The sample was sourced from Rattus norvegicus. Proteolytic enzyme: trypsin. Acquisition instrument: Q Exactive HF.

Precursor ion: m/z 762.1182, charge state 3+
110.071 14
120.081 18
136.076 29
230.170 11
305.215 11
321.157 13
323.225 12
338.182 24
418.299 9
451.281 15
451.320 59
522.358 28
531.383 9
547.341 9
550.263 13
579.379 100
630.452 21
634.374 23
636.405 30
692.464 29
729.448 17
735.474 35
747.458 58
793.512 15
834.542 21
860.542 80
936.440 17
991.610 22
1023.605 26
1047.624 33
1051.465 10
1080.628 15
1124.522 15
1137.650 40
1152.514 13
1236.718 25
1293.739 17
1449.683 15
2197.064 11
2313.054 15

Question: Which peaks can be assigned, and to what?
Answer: 451.32 [y1], 522.36 [y2], 579.38 [y3], 692.46 [y4], 793.51 [y5], 991.61 [y7], 547.34 [b2], 634.37 [b3], 747.46 [b4], 860.54 [b5], 1023.61 [b6], 1080.63 [b7], 1137.65 [b8], 1236.72 [b9], 1293.74 [b10], 729.45 [b4-18], 136.08 [Imm-Y], 305.22 [tag ion]

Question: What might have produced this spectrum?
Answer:
- (tmtpro)-ELSILYGGVGPTTIGAK(tmtpro) (95%)

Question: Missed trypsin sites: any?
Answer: None.

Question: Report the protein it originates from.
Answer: Aldehyde oxidase 1 (Aox1, Q9Z0U5), residues 457 to 473.

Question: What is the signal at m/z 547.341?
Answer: The signal at m/z 547.341 corresponds to b2, namely the first 2 residues (EL), charge 1+.